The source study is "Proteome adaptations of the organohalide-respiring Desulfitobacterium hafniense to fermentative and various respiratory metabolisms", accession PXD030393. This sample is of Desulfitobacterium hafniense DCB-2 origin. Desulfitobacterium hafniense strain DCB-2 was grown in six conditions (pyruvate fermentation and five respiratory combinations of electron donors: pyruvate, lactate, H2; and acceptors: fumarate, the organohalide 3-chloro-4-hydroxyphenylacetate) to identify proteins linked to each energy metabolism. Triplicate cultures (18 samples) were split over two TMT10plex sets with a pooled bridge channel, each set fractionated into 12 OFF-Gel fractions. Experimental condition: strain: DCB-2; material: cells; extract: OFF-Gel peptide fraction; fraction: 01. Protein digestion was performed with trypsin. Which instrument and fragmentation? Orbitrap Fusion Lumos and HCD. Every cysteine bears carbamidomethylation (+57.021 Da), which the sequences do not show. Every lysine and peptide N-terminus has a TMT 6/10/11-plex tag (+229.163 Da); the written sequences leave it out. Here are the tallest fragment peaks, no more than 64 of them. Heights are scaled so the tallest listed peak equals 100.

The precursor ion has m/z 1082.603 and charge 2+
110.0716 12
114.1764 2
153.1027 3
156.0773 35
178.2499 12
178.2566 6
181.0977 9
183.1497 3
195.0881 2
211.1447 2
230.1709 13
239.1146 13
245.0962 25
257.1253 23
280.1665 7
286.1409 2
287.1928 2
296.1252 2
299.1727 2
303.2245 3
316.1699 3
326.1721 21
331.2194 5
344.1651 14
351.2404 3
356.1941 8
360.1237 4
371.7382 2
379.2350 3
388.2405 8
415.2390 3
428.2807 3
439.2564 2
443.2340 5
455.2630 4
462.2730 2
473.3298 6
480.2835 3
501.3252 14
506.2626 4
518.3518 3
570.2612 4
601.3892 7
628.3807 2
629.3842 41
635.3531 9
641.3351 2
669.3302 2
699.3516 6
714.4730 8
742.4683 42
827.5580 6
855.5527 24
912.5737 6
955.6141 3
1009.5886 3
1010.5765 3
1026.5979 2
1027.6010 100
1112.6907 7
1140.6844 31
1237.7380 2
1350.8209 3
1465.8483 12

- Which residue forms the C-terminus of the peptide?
  Histidine [H].

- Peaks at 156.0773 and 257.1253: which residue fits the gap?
  Taking the difference yields 101.0480, in agreement with threonine (T), residue mass 101.0477.

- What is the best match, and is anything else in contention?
  TGLQLIGDIPLDPM[Oxidation]VVTH, probability 0.90; else TGLQLIGDIPLDP[Oxidation]MVVTH, probability 0.05

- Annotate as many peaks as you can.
  imm. H 110.0716 | y1 156.0773 | int(IP-28) 183.1497 | int(IP) 211.1447 | cleaved tag 230.1709 | y2-18 239.1146 | int(PM[Oxidation]) 245.0962 | y2 257.1253 | int(IGD) 286.1409 | int(GLQ) 299.1727 | a1 303.2245 | int(DIP) 326.1721 | b1 331.2194 | int(PM[Oxidation]V) 344.1651 | y3 356.1941 | int(DPM[Oxidation]) 360.1237 | b2 388.2405 | int(DIPL) 439.2564 | int(PM[Oxidation]VV) 443.2340 | y4 455.2630 | a3 473.3298 | b3 501.3252 | int(PLDPM[Oxidation]) 570.2612 | a4 601.3892 | b4 629.3842 | y6-64 635.3531 | int(PLDPM[Oxidation]V) 669.3302 | y6 699.3516 | a5 714.4730 | b5 742.4683 | a6 827.5580 | b6 855.5527 | b7 912.5737 | b8-18 1009.5886 | b8-17 1010.5765 | b8 1027.6010 | a9 1112.6907 | b9 1140.6844 | b10 1237.7380 | b11 1350.8209 | b12 1465.8483

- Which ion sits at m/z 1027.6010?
  m/z 1027.6010 is assigned as b8, that is, the first 8 residues (TGLQLIGD), charge 1+.